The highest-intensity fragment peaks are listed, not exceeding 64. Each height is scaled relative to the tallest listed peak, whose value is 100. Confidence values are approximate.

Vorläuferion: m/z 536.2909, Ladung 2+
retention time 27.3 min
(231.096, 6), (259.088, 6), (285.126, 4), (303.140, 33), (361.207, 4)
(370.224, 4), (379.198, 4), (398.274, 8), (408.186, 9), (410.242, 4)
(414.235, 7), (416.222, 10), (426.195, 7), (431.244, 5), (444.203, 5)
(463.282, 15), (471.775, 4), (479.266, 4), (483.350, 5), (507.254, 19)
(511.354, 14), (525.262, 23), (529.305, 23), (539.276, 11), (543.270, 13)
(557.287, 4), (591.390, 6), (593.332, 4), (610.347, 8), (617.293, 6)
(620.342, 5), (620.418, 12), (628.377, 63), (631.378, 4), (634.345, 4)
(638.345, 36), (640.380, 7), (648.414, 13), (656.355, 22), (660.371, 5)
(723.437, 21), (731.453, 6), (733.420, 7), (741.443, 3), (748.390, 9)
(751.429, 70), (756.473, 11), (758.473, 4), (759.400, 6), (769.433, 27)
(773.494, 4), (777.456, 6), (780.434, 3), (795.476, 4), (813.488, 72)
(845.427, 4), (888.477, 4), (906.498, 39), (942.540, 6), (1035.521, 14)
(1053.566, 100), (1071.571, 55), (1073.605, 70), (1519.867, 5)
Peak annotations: a(2) at 231.10 | b(2) at 259.09 | y(2)-H2O at 285.13 | y(2) at 303.14 | y(6)-NH3++ at 370.22 | internal GKVL at 398.27 | internal EGKV at 414.24 | y(3) at 416.22 | b(4)-H2O at 426.20 | b(4) at 444.20 | y(8)++ at 471.78 | b(5)-H2O at 525.26 | y(4) at 529.31 | b(5) at 543.27 | y(5) at 628.38 | b(6)-H2O at 638.35 | b(6) at 656.36 | a(7) at 741.44 | b(7)-H2O at 751.43 | y(6) at 756.47 | b(7) at 769.43 | y(7) at 813.49 | b(8)-H2O at 888.48 | b(8) at 906.50 | y(8) at 942.54 | precursor at 1071.57
Call: EEGKVLIHF
Confidence: firm
Other contenders: none
Molecular formula: C50H78N12O14
Calculated mass: 1070.5760 Da
Precursor error: -8.2 ppm
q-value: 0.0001
Protein match: PHD finger protein 20 (PHF20, Q9BVI0)
Location: 39-47
Protein's organism: Homo sapiens
Neutral mass: 1070.567 Da

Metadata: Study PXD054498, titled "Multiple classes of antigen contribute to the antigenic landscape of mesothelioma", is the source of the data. The sample is from Homo sapiens. Conditions of this sample: material: pleural effusion cells; clinical group: epithelioid malignant pleural mesothelioma; extract: HLA class I peptides (W6/32 immunoprecipitation). The peptides were measured without protease digestion. For these measurements the instrument was Bruker Daltonics timsTOF series.